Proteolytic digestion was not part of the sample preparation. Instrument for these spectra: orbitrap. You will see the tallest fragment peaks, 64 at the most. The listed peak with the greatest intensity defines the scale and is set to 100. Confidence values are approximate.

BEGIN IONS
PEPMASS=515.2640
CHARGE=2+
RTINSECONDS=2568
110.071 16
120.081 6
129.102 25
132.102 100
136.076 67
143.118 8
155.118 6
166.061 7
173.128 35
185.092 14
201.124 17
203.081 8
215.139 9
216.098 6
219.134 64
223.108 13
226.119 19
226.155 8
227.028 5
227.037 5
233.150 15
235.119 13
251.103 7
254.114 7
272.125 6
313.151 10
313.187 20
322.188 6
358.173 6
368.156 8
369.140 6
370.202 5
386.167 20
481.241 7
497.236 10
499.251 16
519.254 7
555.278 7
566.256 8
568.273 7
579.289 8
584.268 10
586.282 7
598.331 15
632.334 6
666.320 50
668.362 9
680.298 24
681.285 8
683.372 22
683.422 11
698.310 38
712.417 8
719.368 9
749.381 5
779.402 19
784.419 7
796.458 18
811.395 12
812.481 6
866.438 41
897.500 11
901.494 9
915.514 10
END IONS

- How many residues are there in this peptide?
  10 residues long.

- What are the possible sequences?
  {"SPQPSSNLSL": 0.99}

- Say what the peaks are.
  132.102 is y1, 219.134 is y2, 185.092 is b2, 313.151 is b3, 497.236 is b5, 584.268 is b6, 698.310 is b7, 811.395 is b8, 201.124 is y2-H2O, 566.256 is b6-H2O, 680.298 is b7-H2O, 681.285 is b7-NH3, 254.114 is internal PSS-H2O, 272.125 is internal PSS, 386.167 is internal PSSN, 499.251 is internal PSSNL, 586.282 is internal PSSNLS

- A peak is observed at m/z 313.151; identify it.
  The ion at m/z 313.151 is b3, corresponding to the first 3 residues (SPQ), charge 1+.

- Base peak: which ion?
  That peak, m/z 132.102, is y1: the last residue (L), charge 1+.